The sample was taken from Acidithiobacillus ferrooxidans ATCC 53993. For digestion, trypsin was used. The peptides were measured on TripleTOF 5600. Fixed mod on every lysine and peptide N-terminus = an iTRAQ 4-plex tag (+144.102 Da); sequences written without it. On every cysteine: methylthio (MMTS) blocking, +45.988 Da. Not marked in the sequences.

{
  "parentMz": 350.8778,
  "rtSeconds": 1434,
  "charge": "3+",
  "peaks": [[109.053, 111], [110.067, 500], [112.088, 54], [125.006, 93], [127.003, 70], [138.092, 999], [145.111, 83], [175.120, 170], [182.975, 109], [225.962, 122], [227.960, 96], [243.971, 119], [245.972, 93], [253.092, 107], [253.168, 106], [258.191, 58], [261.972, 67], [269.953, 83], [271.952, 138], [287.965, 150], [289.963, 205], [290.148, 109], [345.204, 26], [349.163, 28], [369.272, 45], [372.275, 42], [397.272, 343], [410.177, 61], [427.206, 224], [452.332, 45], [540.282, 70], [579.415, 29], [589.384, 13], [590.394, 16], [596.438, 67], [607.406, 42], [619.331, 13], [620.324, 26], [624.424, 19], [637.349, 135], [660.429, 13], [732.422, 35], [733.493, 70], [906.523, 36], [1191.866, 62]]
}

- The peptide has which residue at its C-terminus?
  It is arginine (R).

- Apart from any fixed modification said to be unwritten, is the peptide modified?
  No, none to report.

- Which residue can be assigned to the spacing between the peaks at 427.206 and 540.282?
  The distance between the peaks is 113.076, which fits the residue mass of leucine or isoleucine (L/I), 113.084.

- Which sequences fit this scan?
  LRPLHDR (99%)

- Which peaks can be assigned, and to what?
  imm(R-17): 112.088
whole tag: 145.111
y1: 175.120
b1: 258.191
y2: 290.148
precursor-17(3+): 345.204
b2-17: 397.272
y3-17: 410.177
y3: 427.206
y4: 540.282
a4: 596.438
b4-17: 607.406
y5-18: 619.331
y5-17: 620.324
b4: 624.424
y5: 637.349

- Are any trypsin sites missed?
  No site was missed.